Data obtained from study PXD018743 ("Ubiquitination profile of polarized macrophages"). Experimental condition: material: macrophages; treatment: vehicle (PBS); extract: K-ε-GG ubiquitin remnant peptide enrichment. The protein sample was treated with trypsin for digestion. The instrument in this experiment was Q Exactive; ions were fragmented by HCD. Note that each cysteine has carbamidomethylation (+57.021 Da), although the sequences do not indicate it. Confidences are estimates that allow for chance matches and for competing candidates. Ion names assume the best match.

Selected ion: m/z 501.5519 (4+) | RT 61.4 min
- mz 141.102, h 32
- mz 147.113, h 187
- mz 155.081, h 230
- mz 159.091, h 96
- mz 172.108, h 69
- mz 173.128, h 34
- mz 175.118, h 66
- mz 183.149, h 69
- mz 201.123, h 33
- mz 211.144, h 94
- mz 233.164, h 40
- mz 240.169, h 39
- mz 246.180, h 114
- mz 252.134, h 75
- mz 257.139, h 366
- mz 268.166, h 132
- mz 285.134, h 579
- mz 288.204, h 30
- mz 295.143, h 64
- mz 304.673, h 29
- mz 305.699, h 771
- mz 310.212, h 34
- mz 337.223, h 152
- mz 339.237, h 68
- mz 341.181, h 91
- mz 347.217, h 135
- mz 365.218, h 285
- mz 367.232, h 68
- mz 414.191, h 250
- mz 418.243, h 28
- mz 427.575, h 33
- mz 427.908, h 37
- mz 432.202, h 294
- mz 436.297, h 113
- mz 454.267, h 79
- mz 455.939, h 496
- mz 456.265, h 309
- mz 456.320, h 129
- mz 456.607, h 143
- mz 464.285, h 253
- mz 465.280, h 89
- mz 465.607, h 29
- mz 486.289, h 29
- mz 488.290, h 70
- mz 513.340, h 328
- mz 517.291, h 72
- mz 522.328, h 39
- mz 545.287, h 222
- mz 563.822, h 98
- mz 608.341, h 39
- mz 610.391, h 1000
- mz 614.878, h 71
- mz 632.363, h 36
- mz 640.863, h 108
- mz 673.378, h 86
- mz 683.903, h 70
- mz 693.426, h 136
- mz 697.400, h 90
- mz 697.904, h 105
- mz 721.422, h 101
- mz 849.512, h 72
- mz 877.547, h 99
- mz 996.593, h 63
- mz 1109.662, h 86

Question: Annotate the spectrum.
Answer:
  147.113 y1
  246.180 y2
  456.320 y4
  513.340 y5
  610.391 y6
  305.699 y6^2
  877.547 y9
  285.134 b2
  432.202 b3
  545.287 b4
  673.378 b5
  563.822 b9^2
  640.863 b11^2
  427.575 b11^3
  697.400 b12^2
  414.191 b3-H2O
  257.139 a2
  517.291 a4
  155.081 internal PG
  183.149 internal LP-CO
  211.144 internal LP
  252.134 internal PGP
  268.166 internal LPG
  295.143 internal FF
  310.212 internal PLV
  339.237 internal IKP
  341.181 internal KPD
  365.218 internal PGLP
  367.232 internal GPLV
  454.267 internal IKPD
  464.285 internal PGPLV
  608.341 internal PDKLPG
  427.908 b11^3+i
  697.904 b12^2+i

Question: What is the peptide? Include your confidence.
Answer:
- HFFIKPDKLPGLPGPLVK - 99%

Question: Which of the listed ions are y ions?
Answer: y1, y2, y4, y5, y6 and y9.

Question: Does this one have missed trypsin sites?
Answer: 1 (after K8).

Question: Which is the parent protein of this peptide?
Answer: Macrophage-expressed gene 1 protein (Mpeg1, A1L314), residues 311 to 328.